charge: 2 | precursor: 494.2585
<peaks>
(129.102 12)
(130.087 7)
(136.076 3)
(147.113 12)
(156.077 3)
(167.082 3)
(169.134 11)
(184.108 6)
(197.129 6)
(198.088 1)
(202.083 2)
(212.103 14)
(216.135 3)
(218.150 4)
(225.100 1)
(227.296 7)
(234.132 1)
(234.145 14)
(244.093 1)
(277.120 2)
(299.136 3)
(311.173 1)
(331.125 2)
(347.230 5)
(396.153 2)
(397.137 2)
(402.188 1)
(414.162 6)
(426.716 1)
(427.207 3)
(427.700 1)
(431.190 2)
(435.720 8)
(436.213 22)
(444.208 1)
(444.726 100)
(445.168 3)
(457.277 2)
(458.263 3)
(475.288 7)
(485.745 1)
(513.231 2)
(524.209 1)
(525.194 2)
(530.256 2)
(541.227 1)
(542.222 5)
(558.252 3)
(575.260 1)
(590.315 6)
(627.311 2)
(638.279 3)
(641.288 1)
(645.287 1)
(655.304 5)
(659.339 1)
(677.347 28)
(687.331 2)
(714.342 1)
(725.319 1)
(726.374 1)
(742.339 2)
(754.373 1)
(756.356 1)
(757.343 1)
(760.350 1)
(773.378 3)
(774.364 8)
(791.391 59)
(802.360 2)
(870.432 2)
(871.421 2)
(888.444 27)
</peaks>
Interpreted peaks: 147.113 is y1 +K | 234.145 is y2 +S | 347.230 is y3 +L | 475.288 is y4 +Q | 590.315 is y5 +D | 677.347 is y6 +S | 791.391 is y7 +N | 888.444 is y8 +P | 444.726 is y8^2 | 197.129 is b2 +VP | 311.173 is b3 +N | 513.231 is b5 +SD | 641.288 is b6 +Q | 754.373 is b7 +L | 129.102 is y1-18 | 130.087 is y1-17 | 216.135 is y2-18 | 457.277 is y4-18 | 458.263 is y4-17 | 659.339 is y6-18 | 773.378 is y7-18 | 774.364 is y7-17 | 870.432 is y8-18 | 871.421 is y8-17 | 435.720 is y8-18^2 | 436.213 is y8-17^2 | 169.134 is a2 | 726.374 is a7 | 485.745 is prec-17^2 | 184.108 is PN-28 internal | 202.083 is NS internal | 212.103 is PN internal | 244.093 is DQ internal | 299.136 is PNS internal | 331.125 is SDQ internal | 414.162 is PNSD internal | 444.208 is SDQL internal | 445.168 is NSDQ internal | 542.222 is PNSDQ internal | 655.304 is PNSDQL internal
Peptide call: VPNSDQLSK
How sure: confident, 99%
Mods: none
Calculated monoisotopic mass: 986.5033 Da
Matched intensity: 86%
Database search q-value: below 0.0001

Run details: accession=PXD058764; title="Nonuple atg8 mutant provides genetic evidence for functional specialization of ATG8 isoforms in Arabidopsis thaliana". The biological material was derived from Arabidopsis thaliana. Experimental condition: strain: Col-0; material: seedlings, 7-day-old; extract: streptavidin pull-down of biotinylated proteins, on-bead trypsin digest. Protease: trypsin. MS/MS on Orbitrap Exploris 480, fragmentation by HCD.